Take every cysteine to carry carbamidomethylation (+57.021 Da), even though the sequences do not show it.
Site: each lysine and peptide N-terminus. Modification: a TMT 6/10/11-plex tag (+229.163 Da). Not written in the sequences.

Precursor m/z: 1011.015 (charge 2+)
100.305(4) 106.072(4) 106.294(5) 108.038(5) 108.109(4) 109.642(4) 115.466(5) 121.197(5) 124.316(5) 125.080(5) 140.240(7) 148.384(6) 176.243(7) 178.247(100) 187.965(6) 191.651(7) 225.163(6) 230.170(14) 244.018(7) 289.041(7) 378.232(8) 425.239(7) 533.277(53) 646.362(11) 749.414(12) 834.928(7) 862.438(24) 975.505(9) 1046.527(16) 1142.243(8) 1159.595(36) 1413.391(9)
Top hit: TSDISEPSPESSILSSR (confidence 0.90)
PTMs: only the fixed ones | Monoisotopic mass: 2020.0163 Da | Matched intensity: 42% | Protein match: Calmin (CLMN, Q96JQ2) | Species: Homo sapiens | Order not shown by the fragments: T1-D3, S5-E6, P7-S8, P9-E10, S11-R17
Matched peaks: {"b3": 533.277, "y11": 1159.595, "b6": 862.438, "b8": 1046.527, "tag ion": 230.170, "y7": 749.414, "b4": 646.362, "y9": 975.505}

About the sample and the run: This sample is of Homo sapiens origin. Sample conditions: material: secretome (cell culture supernatant). Digestion: trypsin. Instrument used: Q Exactive.